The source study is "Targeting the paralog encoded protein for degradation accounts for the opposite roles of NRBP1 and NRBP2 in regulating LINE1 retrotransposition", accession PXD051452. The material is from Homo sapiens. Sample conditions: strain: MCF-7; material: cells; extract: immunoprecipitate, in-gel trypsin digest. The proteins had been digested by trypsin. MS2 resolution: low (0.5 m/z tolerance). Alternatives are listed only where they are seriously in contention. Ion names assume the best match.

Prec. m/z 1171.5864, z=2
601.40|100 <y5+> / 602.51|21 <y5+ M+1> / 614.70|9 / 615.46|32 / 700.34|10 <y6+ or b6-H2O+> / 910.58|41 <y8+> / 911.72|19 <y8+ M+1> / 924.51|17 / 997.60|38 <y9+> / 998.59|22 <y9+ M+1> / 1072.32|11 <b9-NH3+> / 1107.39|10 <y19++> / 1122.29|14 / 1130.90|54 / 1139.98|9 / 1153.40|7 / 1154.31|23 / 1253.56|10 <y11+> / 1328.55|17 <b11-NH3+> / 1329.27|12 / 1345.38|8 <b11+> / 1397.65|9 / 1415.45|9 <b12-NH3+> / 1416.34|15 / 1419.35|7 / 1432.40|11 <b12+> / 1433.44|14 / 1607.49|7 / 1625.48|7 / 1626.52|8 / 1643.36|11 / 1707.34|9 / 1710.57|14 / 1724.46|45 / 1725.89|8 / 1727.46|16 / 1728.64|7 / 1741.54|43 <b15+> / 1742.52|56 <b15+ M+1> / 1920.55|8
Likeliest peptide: QLM[+15.9949]NQSQNEE[+14.0157]LSPLVPVETR
Confidence: long shot
Neutral mass: 2341.158 Da